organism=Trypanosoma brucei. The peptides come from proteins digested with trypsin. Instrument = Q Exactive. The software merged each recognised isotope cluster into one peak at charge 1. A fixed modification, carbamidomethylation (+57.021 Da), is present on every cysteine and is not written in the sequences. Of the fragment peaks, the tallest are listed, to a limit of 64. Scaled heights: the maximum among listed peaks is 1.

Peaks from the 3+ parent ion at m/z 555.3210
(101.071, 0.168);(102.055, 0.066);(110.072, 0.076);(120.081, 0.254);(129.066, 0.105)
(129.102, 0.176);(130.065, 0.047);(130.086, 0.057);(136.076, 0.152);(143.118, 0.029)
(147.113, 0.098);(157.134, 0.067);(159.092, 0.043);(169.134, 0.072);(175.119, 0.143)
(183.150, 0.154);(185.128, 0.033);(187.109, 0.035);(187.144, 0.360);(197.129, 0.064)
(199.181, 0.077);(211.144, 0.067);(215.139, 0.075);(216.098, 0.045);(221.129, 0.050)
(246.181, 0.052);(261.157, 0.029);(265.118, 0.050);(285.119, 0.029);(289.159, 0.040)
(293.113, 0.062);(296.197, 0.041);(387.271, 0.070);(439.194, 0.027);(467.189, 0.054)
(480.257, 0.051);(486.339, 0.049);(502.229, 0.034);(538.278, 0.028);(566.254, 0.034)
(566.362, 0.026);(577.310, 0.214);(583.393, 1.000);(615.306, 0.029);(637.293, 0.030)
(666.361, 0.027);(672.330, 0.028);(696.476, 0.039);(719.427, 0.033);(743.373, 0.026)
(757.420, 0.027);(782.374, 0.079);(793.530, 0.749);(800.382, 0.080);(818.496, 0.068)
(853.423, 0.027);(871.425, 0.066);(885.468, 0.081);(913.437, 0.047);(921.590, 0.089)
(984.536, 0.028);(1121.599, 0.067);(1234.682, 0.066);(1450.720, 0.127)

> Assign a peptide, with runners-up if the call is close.
1. GASSQALQGAPLPVVIR, 99%

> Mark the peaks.
101.071 a2, 129.066 b2, 157.134 int. AL-CO, 169.134 int. PV-CO, 175.119 y1, 183.150 int. PL-CO, 185.128 int. AL, 197.129 int. PV, 211.144 int. PL, 216.098 b3, 285.119 b4-H2O, 296.197 int. PVV, 387.271 y3, 486.339 y4, 502.229 b6, 566.362 y5-NH3, 583.393 y5, 615.306 b7, 696.476 y6, 743.373 b8, 782.374 b9-H2O, 793.530 y7, 800.382 b9, 853.423 b10-H2O, 871.425 b10, 921.590 y9

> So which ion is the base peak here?
Peak m/z 583.393 -> y5: the last 5 residues (PVVIR), charge 1+.